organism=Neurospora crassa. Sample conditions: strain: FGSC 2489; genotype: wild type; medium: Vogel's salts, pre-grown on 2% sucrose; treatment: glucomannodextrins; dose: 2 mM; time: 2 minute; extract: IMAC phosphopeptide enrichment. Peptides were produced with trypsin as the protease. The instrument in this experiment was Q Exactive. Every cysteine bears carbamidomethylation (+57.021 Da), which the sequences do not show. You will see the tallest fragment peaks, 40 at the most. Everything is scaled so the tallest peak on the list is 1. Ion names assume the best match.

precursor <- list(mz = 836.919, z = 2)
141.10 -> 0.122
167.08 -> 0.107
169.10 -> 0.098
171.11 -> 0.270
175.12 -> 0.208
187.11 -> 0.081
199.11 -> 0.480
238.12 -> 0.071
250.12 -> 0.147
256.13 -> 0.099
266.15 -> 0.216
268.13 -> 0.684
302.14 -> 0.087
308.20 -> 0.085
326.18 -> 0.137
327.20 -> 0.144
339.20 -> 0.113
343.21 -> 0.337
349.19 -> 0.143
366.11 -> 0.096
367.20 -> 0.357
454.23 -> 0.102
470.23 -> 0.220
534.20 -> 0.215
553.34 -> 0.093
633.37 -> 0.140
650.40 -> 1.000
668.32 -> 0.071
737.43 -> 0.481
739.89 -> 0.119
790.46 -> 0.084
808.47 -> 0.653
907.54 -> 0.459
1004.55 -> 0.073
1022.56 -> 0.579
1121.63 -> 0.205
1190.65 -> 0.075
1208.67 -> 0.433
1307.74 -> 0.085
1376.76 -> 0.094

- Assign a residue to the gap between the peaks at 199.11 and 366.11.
  The interval measures 167.00 and matches serine (S) with phosphorylation, residue mass 167.00.

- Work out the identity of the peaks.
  {"int(PA-28)": 141.10, "int(PA)": 169.10, "a2": 171.11, "y1": 175.12, "int(VS)": 187.11, "b2": 199.11, "int(ASP-18)": 238.12, "int(ASP)": 256.13, "b3-98": 268.13, "int(SVD)": 302.14, "int(PPL)": 308.20, "y3-17": 326.18, "y3": 343.21, "b3": 366.11, "b4-98": 367.20, "b5-98": 454.23, "b5-18": 534.20, "y5": 553.34, "y6-17": 633.37, "y6": 650.40, "b7-98": 668.32, "y7": 737.43, "y8-18": 790.46, "y8": 808.47, "y9": 907.54, "y10-18": 1004.55, "y10": 1022.56, "y11": 1121.63, "y12-18": 1190.65, "y12": 1208.67, "y14-98": 1376.76}

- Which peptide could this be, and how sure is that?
  - TPS[Phospho]VSVDVASPPLPAR (0.95)